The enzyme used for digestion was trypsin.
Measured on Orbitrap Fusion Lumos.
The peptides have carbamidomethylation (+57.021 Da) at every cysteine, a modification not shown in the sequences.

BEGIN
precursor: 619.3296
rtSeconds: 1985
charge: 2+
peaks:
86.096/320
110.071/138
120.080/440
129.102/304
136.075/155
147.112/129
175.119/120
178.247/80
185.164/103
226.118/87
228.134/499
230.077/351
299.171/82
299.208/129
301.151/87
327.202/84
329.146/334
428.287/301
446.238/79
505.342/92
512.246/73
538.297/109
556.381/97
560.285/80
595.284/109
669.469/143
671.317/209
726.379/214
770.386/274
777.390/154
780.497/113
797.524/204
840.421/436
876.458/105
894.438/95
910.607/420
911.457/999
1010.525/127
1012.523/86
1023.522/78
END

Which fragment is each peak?
* 175.12 = y1 +R
* 538.30 = y4 +YLS
* 726.38 = y6 +ST
* 840.42 = y7 +N
* 911.46 = y8 +A
* 1010.53 = y9 +V
* 228.13 = b3 +GGL
* 327.20 = b4 +V
* 894.44 = y8-NH3
* 299.21 = a4
* 86.10 = imm. L/I
* 136.08 = imm. Y

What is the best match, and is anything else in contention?
GGLVANSTYLSR
Est. probability: 0.99

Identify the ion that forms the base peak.
m/z: 911.457 | Ion: y8 | Description: the last 8 residues (ANSTYLSR), charge 1+

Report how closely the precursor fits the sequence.
The theoretical value, m/z 619.3304, yields a relative error of -1.3 ppm.